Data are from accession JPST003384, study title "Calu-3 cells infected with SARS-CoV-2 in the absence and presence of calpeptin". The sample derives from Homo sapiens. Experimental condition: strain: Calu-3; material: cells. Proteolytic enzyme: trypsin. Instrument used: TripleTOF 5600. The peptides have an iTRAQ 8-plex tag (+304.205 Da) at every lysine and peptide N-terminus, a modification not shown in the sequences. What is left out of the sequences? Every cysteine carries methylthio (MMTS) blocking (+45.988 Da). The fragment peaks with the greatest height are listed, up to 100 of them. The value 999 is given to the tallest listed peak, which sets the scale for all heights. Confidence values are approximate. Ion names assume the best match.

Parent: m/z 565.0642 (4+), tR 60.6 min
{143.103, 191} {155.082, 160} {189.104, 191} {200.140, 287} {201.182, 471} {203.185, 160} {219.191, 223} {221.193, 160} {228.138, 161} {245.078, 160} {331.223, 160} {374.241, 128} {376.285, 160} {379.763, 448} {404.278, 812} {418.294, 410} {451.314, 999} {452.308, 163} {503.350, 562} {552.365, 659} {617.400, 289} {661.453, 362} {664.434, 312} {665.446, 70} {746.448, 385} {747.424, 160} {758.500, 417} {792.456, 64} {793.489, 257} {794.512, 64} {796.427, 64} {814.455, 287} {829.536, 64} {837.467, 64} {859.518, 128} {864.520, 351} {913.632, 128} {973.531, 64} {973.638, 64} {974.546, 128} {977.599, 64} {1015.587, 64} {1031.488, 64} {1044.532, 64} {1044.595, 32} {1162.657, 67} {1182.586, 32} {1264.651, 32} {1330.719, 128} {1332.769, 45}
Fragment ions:
- y1, 451.314
- y2, 552.365
- y3, 665.446
- y4, 814.455
- b1, 404.278
- b2, 503.350
- b3, 617.400
- b4, 746.448
- b5, 859.518
- b9, 1330.719
- y4-H2O, 796.427
- a1, 376.285
- internal ED, 245.078
Proposed sequence: VVNEINIEDLCLTK, probability 99%
Elemental formula: C84[13C]14H169N23[15N]2O30S2
Theoretical neutral mass: 2256.2319 Da
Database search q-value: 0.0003
From protein: CDGSH iron-sulfur domain-containing protein 2 (CISD2, Q8N5K1)
Precursor neutral mass: 2256.228 Da